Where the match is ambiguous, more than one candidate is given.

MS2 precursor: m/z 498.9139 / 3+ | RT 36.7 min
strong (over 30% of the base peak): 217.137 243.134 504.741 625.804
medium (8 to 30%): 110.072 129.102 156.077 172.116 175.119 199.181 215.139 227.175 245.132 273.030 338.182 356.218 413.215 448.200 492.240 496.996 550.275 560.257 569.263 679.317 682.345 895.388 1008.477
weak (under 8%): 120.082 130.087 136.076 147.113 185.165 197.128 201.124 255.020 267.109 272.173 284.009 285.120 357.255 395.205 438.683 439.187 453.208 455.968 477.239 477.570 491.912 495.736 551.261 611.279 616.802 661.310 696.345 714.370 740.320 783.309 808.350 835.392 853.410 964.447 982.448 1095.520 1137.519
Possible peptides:
1. MLLELSEEHKEH [very strong]
Monoisotopic mass: 1493.7184 Da
Mass error: +1.0 ppm
Share of listed intensity explained: 69%
Bond coverage: 10 of 11
Protein: COMM domain-containing protein 2 (COMMD2, Q86X83)
Location: 1-12
Protein's organism: Homo sapiens
Measured neutral mass: 1493.720 Da
Matched peaks: 217.137 -> a2 | 625.804 -> y10(2+) | 504.741 -> y8(2+) | 243.134 -> int. LE | 156.077 -> y1 | 215.139 -> int. LE-28 | 895.388 -> y7 | 245.132 -> b2 | 569.263 -> y9(2+) | 110.072 -> imm. H | 560.257 -> y9-18(2+) | 682.345 -> y11(2+) | 1008.477 -> y8 | 448.200 -> y7(2+) | 199.181 -> int. LL-28 | 550.275 -> y4 | 413.215 -> y3 | 356.218 -> int. LLE | 679.317 -> y5 | 227.175 -> int. LL | 1137.519 -> y9 | 267.109 -> y2-18 | 495.736 -> y8-18(2+) | 285.120 -> y2 | 616.802 -> y10-18(2+) | 201.124 -> int. LS | 661.310 -> y5-18 | 395.205 -> y3-18

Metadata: This one is from Homo sapiens. Peptides were fragmented with HCD.